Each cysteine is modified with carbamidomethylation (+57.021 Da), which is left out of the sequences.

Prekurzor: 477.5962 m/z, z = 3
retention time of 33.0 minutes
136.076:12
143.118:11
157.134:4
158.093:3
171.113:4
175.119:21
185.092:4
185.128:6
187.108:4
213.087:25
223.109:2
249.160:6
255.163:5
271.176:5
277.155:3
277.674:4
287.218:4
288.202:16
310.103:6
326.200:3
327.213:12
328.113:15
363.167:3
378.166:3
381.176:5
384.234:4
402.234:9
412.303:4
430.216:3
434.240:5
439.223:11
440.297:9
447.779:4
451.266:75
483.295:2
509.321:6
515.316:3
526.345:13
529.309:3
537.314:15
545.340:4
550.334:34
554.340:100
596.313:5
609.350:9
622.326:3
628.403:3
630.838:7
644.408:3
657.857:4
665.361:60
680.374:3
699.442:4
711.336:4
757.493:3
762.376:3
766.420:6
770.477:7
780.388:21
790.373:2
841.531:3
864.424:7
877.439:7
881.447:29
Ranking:
  AVRLNPDDVYIR - 0.99
Molecular formula: C63H103N19O19 | Precursor mass error: -0.7 ppm | Intensity explained: 83% | Neutral mass: 1429.767 Da | Order taken from the database: none
What each peak is: 136.08 (imm Y); 143.12 (a2); 158.09 (y1-NH3); 171.11 (b2); 175.12 (y1); 185.09 (PD-CO internal); 213.09 (PD internal); 249.16 (YI-CO internal); 271.18 (y2-NH3); 277.16 (YI internal); 277.67 (b5²⁺); 288.20 (y2); 326.20 (b6²⁺); 327.21 (b3); 328.11 (PDD internal); 378.17 (DVY internal); 384.23 (RLN internal); 412.30 (a4); 430.22 (y7-H2O²⁺); 434.24 (y3-NH3); 439.22 (y7²⁺); 440.30 (b4); 451.27 (y3); 526.35 (a5); 537.31 (b5-NH3); 550.33 (y4); 554.34 (b5); 622.33 (y10-NH3²⁺); 630.84 (y10²⁺); 665.36 (y5); 680.37 (y11²⁺); 762.38 (y6-H2O); 766.42 (b7); 780.39 (y6); 864.42 (b8-NH3); 877.44 (y7); 881.45 (b8)

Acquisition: Conditions of this sample: run type: standard. Which fragmentation method? HCD. The sample consists of synthetic peptides.